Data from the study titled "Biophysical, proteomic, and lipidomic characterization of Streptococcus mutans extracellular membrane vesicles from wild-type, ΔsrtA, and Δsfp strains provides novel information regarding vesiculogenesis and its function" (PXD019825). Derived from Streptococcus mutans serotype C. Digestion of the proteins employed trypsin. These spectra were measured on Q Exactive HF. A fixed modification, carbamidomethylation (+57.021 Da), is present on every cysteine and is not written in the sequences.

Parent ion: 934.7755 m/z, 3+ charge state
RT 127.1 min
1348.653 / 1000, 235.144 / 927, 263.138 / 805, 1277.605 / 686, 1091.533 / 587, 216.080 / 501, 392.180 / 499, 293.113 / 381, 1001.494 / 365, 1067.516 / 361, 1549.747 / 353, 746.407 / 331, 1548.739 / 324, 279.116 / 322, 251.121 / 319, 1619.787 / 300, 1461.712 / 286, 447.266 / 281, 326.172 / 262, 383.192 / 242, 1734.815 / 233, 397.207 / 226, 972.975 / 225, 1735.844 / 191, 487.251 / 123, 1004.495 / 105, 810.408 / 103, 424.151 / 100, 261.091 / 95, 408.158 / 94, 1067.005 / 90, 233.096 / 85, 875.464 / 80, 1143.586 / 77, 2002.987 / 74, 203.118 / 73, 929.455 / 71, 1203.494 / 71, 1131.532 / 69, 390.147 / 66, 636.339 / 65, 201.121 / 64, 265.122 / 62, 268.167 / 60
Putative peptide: VYEMFMGPLDASIAWSEEGLEGSRK (very strong, 99%)
Mods: none
Monoisotopic mass: 2801.3041 Da
Bond coverage: 16 of 24
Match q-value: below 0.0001
Protein match: Leucine--tRNA ligase (leuS, Q8DS85)
Protein positions: 635-659
Observed mass: 2801.305 Da
Stretches of unproven order: V1-Y2, M4-F5, P8-L9, G19-E21, G22-K25
Ions assigned:
447.266,y4
746.407,y7
875.464,y8
1004.495,y9
1091.533,y10
1277.605,y11
1348.653,y12
1461.712,y13
1548.739,y14
1619.787,y15
810.408,y15++
1734.815,y16
972.975,y18++
1001.494,y19++
1067.005,y20++
263.138,b2
392.180,b3
1131.532,y21-H2O++
235.144,a2
201.121,int. SI
233.096,int. EM-CO
251.121,int. MF-CO
261.091,int. EM
268.167,int. GPL
279.116,int. MF
293.113,int. YE
326.172,int. PLD
383.192,int. GPLD
390.147,int. EMF-H2O
397.207,int. PLDA
408.158,int. EMF
424.151,int. YEM
1549.747,y14 iso1